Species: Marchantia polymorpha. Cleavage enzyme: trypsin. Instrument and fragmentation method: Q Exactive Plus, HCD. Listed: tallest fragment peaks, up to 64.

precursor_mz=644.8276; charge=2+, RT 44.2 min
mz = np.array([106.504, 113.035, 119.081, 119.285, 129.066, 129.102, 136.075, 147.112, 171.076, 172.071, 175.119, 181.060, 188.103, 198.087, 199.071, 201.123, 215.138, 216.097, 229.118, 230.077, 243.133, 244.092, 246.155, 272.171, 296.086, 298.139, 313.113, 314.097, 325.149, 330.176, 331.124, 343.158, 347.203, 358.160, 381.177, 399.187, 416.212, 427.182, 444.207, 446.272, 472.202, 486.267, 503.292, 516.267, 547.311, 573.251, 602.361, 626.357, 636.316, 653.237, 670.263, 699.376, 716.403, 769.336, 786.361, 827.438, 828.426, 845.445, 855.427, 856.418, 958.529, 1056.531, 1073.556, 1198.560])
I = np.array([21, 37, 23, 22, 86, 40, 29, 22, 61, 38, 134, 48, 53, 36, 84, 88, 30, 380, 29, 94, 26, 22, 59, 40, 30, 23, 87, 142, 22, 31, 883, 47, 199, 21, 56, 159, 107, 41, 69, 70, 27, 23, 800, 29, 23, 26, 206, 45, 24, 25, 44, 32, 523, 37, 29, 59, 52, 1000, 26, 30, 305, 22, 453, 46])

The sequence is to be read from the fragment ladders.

Neutral mass 1287.641 Da (precursor m/z 644.8276, 2+).

Reading from the C-terminal end, the y series starts at water plus a proton (19.018):
y1 175.119: +156.101 = R
y2 246.155: +71.036 = A
y3 347.203: +101.048 = T
y4 446.272: +99.069 = V
y5 503.292: +57.020 = G
y6 602.361: +99.069 = V
y7 716.403: +114.042 = N
y8 845.445: +129.042 = E
y9 958.529: +113.084 = L/I
y10 1073.556: +115.027 = D
From the last y ion up to MH+: 215.09 = a gap consistent with N + T, or Q + S

b ladder from the N-terminus, baseline proton = 1.007:
b2 216.097: +215.090 = a gap consistent with N + T, or Q + S
b3 331.124: +115.027 = D
b4 444.207: +113.083 = L/I
b5 573.251: +129.044 = E
b7 786.361: +213.110 = a gap consistent with G + R, or N + V

The steps fix [215.090 Da]DLENVGVTAR, where a mass stands for residues that they leave open. Leu and Ile weigh the same, so both are written L.

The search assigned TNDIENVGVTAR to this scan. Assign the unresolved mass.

215.090: TN, 215.091 by calculation
Peptide mass: 1287.642 Da (calculated).

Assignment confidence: 0.99
Peak labels:
y8+ 845.445
b3+ 331.124
y5+ 503.292
y7+ 716.403
y10+ 1073.556
b2+ 216.097
y9+ 958.529
y6+ 602.361
y3+ 347.203
b3-NH3+ 314.097
y1+ 175.119
a4+ 416.212
internal ND 230.077
internal VT 201.123
b3-H2O+ 313.113
b2-NH3+ 199.071
y4+ 446.272
b4+ 444.207
y2+ 246.155
y8-H2O+ 827.438
a2+ 188.103
y8-NH3+ 828.426
internal NDI 343.158
b6-NH3+ 670.263
b4-NH3+ 427.182
b7-NH3+ 769.336
b2-H2O+ 198.087
y7-NH3+ 699.376
y3-NH3+ 330.176
internal IE-CO 215.138
b7+ 786.361
internal DI 229.118
internal NDIE 472.202
b5+ 573.251
internal IE 243.133
precursor-NH3++ 636.316
y5-NH3+ 486.267
y10-NH3+ 1056.531
internal EN 244.092
internal DIE 358.160